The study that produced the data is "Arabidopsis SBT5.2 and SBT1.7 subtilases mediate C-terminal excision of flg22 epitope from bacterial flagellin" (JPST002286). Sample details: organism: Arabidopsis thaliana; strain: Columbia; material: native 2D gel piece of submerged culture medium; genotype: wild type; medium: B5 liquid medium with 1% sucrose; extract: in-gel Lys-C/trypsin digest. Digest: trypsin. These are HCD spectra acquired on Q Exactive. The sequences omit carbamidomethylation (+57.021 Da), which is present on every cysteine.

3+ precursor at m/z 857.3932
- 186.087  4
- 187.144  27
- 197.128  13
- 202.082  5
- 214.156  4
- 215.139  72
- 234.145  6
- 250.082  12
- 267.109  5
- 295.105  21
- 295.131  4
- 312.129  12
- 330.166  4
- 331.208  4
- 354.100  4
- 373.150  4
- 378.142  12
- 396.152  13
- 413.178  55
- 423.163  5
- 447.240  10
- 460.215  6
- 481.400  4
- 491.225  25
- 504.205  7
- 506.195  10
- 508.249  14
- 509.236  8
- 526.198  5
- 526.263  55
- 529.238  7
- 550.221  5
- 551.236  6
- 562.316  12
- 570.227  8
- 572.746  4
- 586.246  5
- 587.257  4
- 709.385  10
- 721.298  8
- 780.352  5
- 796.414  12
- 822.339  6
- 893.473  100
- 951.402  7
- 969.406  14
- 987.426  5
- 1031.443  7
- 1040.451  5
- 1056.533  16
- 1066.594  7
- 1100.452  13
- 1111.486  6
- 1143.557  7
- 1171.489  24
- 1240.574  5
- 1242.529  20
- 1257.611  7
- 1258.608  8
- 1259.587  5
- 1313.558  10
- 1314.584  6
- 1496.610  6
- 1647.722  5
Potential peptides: {"GFYTHDTFMAAANSYPSFGASISK": 0.99}
Formula: C117H164N28O36S; Share of listed intensity explained: 39%; Precursor neutral mass: 2569.158 Da
Ion assignments: 234.145 [y2], 562.316 [y6], 709.385 [y7], 796.414 [y8], 893.473 [y9], 447.240 [y9^2], 1056.533 [y10], 1143.557 [y11], 1257.611 [y12], 721.298 [b6], 822.339 [b7], 969.406 [b8], 1100.452 [b9], 1171.489 [b10], 586.246 [b10^2], 1242.529 [b11], 1313.558 [b12], 1240.574 [y12-17], 951.402 [b8-18], 1496.610 [b14-18], 460.215 [internal-PSFGA], 1258.608 [y12 13C]